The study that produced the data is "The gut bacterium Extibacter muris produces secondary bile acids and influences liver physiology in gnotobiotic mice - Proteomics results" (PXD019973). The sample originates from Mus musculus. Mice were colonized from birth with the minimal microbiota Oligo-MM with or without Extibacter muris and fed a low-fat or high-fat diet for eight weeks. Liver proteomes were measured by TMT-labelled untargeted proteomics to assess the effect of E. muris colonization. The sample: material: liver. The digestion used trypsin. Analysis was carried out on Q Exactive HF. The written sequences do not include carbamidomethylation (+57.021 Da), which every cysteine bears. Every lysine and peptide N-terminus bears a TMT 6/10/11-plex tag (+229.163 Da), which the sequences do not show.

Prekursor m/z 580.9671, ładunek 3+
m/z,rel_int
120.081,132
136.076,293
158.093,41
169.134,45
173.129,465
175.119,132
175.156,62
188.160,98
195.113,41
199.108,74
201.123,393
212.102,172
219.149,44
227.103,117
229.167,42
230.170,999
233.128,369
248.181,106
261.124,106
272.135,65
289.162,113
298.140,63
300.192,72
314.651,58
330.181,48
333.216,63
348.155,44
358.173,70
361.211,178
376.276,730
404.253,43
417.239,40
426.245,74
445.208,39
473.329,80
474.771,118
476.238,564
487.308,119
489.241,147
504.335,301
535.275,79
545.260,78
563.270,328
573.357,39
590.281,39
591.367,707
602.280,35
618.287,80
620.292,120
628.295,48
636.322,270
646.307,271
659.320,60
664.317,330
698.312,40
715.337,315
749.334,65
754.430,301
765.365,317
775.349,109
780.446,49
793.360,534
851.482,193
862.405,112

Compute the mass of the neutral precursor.
1739.879 Da, obtained as 3 × (m/z − 1.00728).

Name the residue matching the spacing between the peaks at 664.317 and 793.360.
gap=129.043; residue=glutamate (E); residue mass=129.043

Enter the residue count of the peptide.
Peptide length = 11 residues.

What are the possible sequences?
1) MDSTEPPYSQK (confidence 99%)

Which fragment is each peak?
136.076 (Y immonium), 195.113 (int. PP), 199.108 (int. EP-CO), 227.103 (int. EP), 230.170 (tag ion), 233.128 (int. PY-CO), 261.124 (int. PY), 333.216 (a(1)), 348.155 (int. PYS), 358.173 (int. PPY), 361.211 (b(1)), 376.276 (y(1)), 417.239 (y(5)-H2O(2+)), 426.245 (y(5)(2+)), 445.208 (int. PPYS), 474.771 (y(6)(2+)), 476.238 (b(2)), 487.308 (y(2)-NH3), 504.335 (y(2)), 535.275 (a(3)), 545.260 (b(3)-H2O), 563.270 (b(3)), 573.357 (y(3)-H2O), 591.367 (y(3)), 636.322 (a(4)), 646.307 (b(4)-H2O), 664.317 (b(4)), 754.430 (y(4)), 765.365 (a(5)), 775.349 (b(5)-H2O), 793.360 (b(5)), 851.482 (y(5))

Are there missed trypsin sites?
No missed sites.

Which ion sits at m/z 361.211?
Assignment for m/z 361.211: b(1), i.e. the first residue (M), charge 1+.

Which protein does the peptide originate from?
Elongation factor 1-alpha 1 (Eef1a1, P10126), residues 155 to 165.